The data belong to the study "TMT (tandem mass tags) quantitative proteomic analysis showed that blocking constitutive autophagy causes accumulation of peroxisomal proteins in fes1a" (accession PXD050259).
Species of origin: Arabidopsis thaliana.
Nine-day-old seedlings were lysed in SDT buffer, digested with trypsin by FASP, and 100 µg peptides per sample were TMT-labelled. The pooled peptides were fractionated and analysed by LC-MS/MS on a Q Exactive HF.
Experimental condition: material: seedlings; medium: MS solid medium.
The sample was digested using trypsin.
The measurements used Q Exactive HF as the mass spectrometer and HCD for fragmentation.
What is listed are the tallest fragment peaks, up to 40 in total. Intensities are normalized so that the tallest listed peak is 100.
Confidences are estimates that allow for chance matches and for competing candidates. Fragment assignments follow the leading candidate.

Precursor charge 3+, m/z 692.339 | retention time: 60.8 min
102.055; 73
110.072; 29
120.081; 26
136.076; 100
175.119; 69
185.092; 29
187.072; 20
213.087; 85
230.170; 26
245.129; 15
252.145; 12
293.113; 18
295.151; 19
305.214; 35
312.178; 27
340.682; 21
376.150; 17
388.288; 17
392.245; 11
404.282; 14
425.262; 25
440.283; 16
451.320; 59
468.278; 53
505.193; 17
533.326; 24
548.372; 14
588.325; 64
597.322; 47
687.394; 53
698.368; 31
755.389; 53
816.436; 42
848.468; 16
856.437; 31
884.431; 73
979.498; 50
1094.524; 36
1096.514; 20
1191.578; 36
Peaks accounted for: 102.055 immonium E, 110.072 immonium H, 136.076 immonium Y, 175.119 y(1), 185.092 int(PD-CO), 187.072 int(GE), 213.087 int(PD), 293.113 int(YE), 295.151 y(2)-NH3, 305.214 cleaved tag, 312.178 y(2), 376.150 int(PDY), 425.262 y(3), 440.283 a(1), 468.278 b(1), 505.193 int(EPDY), 588.325 y(4), 597.322 b(2), 687.394 y(5), 698.368 b(3), 755.389 b(4), 816.436 y(6), 856.437 a(5), 884.431 b(5), 979.498 y(7), 1094.524 y(8), 1096.514 b(7), 1191.578 y(9)
Sequences that fit:
1. [TMTpro]-YETGEPDYEVYLHR (confidence 99%)
Theoretical neutral mass: 2073.9968 Da | Matched intensity: 82% | Bonds covered: 13 of 13